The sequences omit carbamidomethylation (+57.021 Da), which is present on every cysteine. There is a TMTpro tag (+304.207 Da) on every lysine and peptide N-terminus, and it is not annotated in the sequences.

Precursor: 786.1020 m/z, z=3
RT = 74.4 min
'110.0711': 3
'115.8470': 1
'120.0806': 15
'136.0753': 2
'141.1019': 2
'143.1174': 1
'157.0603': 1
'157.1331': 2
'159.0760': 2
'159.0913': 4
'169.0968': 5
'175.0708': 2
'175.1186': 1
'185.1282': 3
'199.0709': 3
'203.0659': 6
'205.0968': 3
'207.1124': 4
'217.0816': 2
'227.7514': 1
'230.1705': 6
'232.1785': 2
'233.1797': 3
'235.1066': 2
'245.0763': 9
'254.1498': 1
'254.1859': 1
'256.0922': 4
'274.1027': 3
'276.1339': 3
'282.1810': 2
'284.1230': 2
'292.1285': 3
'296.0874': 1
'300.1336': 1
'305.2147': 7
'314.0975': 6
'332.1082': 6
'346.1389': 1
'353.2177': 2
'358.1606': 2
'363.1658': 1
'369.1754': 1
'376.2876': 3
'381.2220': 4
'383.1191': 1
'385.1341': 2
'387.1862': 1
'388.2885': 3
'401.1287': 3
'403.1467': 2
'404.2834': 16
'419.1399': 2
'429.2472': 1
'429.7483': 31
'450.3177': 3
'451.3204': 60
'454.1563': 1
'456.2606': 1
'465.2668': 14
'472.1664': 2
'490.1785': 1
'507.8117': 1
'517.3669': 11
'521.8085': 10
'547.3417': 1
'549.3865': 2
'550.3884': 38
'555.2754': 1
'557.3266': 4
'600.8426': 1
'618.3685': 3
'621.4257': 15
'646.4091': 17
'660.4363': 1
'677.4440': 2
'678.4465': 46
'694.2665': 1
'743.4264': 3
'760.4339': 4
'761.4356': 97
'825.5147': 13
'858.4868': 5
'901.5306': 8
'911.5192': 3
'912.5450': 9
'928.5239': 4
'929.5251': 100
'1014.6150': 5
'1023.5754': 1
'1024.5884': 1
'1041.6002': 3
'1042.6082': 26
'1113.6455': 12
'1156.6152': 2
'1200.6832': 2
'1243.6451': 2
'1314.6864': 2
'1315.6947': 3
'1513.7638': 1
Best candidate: VLEDPAIASDESFGAVK
Reliability: 99%
Formula: C93[13C]14H172N20[15N]4O34
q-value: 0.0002
From protein: NAD kinase (NADK, O95544)
Organism: Homo sapiens
Observed mass: 2355.284 Da
Explained peaks: 929.5251 b6 | 761.4356 b4 | 451.3204 y1 | 678.4465 y4 | 550.3884 y2 | 1042.6082 b7 | 646.4091 b3 | 404.2834 b1 | 120.0806 imm(F) | 621.4257 y3 | 825.5147 y5 | 1113.6455 b8 | 517.3669 b2 | 912.5450 y6 | 245.0763 int ED | 901.5306 a6 | 305.2147 cleaved tag | 203.0659 int SD | 332.1082 int SDE | 314.0975 int SDE-H2O | 858.4868 b5 | 169.0968 int PA | 1014.6150 a7 | 256.0922 int ASD-H2O | 207.1124 int SF-CO | 292.1285 int SFG | 199.0709 int ES-H2O | 376.2876 a1 | 274.1027 int ASD | 911.5192 b6-H2O | 743.4264 b4-H2O | 185.1282 int AI | 1315.6947 b10 | 276.1339 int FGA | 205.0968 int FG | 403.1467 int ASDE | 217.0816 int ES | 282.1810 int PAI | 1200.6832 b9 | 1243.6451 y9 | 141.1019 int PA-CO | 358.1606 int LED | 175.0708 int SD-CO | 235.1066 int SF | 284.1230 int DPA | 419.1399 int SDES | 157.1331 int AI-CO | 1314.6864 y10 | 159.0760 int AS | 1156.6152 y8 | 353.2177 int PAIA | 363.1658 int SFGA | 1513.7638 b12-H2O | 387.1862 int IASD | 555.2754 int PAIASD | 660.4363 y4-H2O | 1023.5754 y7-H2O

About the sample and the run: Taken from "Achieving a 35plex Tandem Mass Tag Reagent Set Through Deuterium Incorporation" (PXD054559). Sample organism: Homo sapiens. Sample conditions: material: cells. Enzyme used for proteolysis: trypsin. Fragment ions were generated by HCD.